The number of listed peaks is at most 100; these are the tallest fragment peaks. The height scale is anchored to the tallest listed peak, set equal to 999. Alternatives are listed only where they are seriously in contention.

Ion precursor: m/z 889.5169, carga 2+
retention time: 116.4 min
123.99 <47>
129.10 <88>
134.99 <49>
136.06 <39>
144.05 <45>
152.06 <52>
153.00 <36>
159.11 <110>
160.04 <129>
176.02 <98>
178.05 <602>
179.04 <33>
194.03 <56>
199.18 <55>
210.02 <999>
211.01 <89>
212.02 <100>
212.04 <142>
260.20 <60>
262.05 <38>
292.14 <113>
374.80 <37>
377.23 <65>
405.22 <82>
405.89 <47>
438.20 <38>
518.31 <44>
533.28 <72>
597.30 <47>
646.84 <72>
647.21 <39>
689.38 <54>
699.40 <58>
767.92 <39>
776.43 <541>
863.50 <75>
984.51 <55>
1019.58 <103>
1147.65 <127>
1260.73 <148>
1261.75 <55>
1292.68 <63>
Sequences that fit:
1. LLPGHIQGVYVQNVIK | highly likely
Modified residues: none | Chemical formula: C83H136N22O21 | Error: -3.3 ppm | Share of listed intensity explained: 33% | Bond coverage: 7 of 15 | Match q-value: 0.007 | Precursor neutral mass: 1777.019 Da | Stretches of unproven order: P3-G4, G8-V9, Y10-V14, I15-K16
Identified fragments:
y1-18: 129.10
a2: 199.18
y2: 260.20
int PGH: 292.14
int LPGH: 405.22
b5: 518.31
int PGHIQ: 533.28
y12^2: 699.40
y14-17^2: 767.92
y14^2: 776.43
y7: 863.50
y9: 1019.58
y10: 1147.65
y11: 1260.73

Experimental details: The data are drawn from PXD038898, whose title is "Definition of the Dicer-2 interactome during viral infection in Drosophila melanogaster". Species of origin: Drosophila melanogaster. Conditions of this sample: material: whole adult flies; extract: anti-GFP immunoprecipitate. Proteins were subjected to digestion with trypsin. The mass spectrometer used for acquisition was Q Exactive.